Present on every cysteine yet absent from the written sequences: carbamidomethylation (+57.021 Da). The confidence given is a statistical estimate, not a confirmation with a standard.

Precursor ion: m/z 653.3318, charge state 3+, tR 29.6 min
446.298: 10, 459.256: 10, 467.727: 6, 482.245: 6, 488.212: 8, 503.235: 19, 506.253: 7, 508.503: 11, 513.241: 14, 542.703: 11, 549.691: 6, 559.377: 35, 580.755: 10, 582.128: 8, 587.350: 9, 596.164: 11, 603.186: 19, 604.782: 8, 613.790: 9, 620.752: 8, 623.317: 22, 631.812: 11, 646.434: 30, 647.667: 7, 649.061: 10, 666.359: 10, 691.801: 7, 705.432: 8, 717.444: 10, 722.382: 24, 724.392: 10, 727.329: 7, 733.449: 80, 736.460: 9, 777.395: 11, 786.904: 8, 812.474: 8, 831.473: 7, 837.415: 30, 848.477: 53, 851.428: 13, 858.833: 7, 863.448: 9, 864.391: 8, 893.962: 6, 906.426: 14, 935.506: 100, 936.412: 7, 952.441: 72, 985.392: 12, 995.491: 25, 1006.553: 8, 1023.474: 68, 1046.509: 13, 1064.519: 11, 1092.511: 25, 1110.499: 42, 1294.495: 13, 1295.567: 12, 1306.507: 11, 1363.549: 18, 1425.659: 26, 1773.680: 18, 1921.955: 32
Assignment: N[+0.9840]GSIHLVDDASDSSIVTVK (confidence 0.80)
Precursor neutral mass: 1956.974 Da
Annotation:
446.298: 10 <y4>, 459.256: 10 <y9-H2O²⁺>, 467.727: 6 <?>, 482.245: 6 <?>, 488.212: 8 <?>, 503.235: 19 <b10-H2O²⁺>, 506.253: 7 <?>, 508.503: 11 <?>, 513.241: 14 <?>, 542.703: 11 <?>, 549.691: 6 <?>, 559.377: 35 <y5>, 580.755: 10 <?>, 582.128: 8 <?>, 587.350: 9 <?>, 596.164: 11 <?>, 603.186: 19 <?>, 604.782: 8 <?>, 613.790: 9 <?>, 620.752: 8 <?>, 623.317: 22 <b6>, 631.812: 11 <?>, 646.434: 30 <?>, 647.667: 7 <?>, 649.061: 10 <?>, 666.359: 10 <?>, 691.801: 7 <b14-NH3²⁺>, 705.432: 8 <?>, 717.444: 10 <?>, 722.382: 24 <b7>, 724.392: 10 <?>, 727.329: 7 <?>, 733.449: 80 <y7>, 736.460: 9 <?>, 777.395: 11 <?>, 786.904: 8 <?>, 812.474: 8 <?>, 831.473: 7 <?>, 837.415: 30 <b8>, 848.477: 53 <y8>, 851.428: 13 <?>, 858.833: 7 <?>, 863.448: 9 <?>, 864.391: 8 <?>, 893.962: 6 <?>, 906.426: 14 <b18²⁺>, 935.506: 100 <y9>, 936.412: 7 <?>, 952.441: 72 <b9>, 985.392: 12 <?>, 995.491: 25 <?>, 1006.553: 8 <y10>, 1023.474: 68 <b10>, 1046.509: 13 <?>, 1064.519: 11 <?>, 1092.511: 25 <b11-H2O>, 1110.499: 42 <b11>, 1294.495: 13 <?>, 1295.567: 12 <?>, 1306.507: 11 <?>, 1363.549: 18 <?>, 1425.659: 26 <?>, 1773.680: 18 <?>, 1921.955: 32 <?>

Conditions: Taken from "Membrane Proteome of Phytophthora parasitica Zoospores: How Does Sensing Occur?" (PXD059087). Species sampled: Phytophthora nicotianae. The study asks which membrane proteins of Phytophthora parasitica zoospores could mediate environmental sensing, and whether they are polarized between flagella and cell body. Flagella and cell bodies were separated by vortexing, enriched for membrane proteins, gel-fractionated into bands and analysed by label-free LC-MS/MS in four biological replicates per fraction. Flagella and cell bodies separated, membrane proteins enriched (Mem-PER kit), SDS-PAGE gel bands trypsin-digested, C18 desalted; nanoElute C18 Aurora column, timsTOF Pro, positive DDA-PASEF, PEAKS label-free quantification. Recorded for this sample: material: zoospore flagella membrane fraction; time: zoospore stage; medium: V8 liquid medium, then 2% water agar for 7 days, zoospores released in water; extract: membrane-enriched (Mem-PER), SDS-PAGE gel band in-gel tryptic digest. Digest: trypsin. These spectra were measured on timsTOF Pro.